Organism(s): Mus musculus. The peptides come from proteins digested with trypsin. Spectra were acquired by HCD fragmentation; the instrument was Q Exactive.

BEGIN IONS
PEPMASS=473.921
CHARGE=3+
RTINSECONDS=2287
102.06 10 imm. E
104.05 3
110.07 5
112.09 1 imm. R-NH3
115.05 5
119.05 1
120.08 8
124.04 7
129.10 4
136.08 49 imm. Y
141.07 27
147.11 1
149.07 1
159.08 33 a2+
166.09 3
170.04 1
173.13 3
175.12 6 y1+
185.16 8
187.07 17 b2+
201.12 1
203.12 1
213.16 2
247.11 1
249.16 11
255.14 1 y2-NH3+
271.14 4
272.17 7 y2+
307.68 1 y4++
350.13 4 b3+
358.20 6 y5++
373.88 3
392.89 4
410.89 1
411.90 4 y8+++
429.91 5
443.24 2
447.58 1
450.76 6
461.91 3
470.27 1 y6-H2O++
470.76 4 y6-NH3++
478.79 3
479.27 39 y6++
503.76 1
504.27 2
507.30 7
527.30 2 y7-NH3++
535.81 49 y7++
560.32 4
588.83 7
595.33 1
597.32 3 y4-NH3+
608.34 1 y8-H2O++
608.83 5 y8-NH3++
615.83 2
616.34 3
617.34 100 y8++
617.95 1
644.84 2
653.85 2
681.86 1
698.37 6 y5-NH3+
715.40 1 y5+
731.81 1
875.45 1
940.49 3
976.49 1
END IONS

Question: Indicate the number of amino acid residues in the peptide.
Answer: Residues: 10.

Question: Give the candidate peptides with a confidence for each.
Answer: GEYIK(+114.04)TWRPR - 0.99